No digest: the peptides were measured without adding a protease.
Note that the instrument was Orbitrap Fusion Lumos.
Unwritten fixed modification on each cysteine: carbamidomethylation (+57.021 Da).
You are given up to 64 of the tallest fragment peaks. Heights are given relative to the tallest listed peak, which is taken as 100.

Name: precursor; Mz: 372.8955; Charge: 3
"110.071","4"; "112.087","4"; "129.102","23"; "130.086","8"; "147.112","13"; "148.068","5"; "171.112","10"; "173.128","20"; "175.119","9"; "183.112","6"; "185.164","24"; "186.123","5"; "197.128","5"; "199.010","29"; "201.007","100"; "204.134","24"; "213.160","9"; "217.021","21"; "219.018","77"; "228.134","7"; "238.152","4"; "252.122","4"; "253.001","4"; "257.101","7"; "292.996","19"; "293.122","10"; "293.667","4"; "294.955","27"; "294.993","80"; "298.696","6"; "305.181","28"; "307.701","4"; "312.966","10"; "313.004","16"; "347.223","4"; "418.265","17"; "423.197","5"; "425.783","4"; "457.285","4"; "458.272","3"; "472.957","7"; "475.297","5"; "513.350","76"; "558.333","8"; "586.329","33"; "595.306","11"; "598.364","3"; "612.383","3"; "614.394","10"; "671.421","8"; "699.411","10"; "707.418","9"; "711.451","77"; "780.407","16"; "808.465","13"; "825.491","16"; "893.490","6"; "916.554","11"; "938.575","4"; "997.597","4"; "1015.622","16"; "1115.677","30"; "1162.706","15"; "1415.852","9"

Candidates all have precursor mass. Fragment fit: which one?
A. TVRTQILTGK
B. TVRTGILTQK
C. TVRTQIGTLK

The answer is A, TVRTQILTGK.

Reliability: confident
Fragment matches: 586.329 (b5); 305.181 (y3); 204.134 (y2); 129.102 (y1-H2O); 173.128 (a2); 418.265 (y4); 1015.622 (y9); 147.112 (y1); 916.554 (y8); 699.411 (b6); 558.333 (a5); 130.086 (y1-NH3); 671.421 (a6); 183.112 (b2-H2O); 186.123 (y2-H2O); 293.667 (b5++); 112.087 (imm R-NH3); 458.272 (b4)